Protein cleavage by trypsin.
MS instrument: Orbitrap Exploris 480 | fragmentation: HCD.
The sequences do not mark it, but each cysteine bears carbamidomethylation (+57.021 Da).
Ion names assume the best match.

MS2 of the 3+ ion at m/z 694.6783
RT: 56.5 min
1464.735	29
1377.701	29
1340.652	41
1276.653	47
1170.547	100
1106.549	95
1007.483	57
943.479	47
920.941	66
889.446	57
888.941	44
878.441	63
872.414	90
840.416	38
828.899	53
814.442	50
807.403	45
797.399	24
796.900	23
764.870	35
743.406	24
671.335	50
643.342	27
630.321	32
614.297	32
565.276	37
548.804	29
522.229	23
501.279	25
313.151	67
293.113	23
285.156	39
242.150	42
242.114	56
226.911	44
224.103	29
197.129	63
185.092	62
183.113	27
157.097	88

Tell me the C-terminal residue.
It is lysine (K).

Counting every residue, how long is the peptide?
20 amino acid residues.

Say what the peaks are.
565.276 y4
807.403 y6
878.441 y7
1007.483 y8
1170.547 y9
1340.652 y11
764.870 y13^2
828.899 y15^2
872.414 y16^2
920.941 y17^2
614.297 y17^3
242.150 b3
501.279 y4-CH4SO
630.321 y5-CH4SO
743.406 y6-CH4SO
814.442 y7-CH4SO
943.479 y8-CH4SO
1106.549 y9-CH4SO
1276.653 y11-CH4SO
1377.701 y12-CH4SO
1464.735 y13-CH4SO
796.900 y15-CH4SO^2
840.416 y16-CH4SO^2
888.941 y17-CH4SO^2
224.103 internal PSG-H2O
242.114 internal PSG
313.151 internal PSGA
797.399 y15-CH4SO^2 isotope
889.446 y17-CH4SO^2 isotope

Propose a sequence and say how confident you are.
AAVPSGASTGIYEALEM(ox)RDK
Match probability: 99%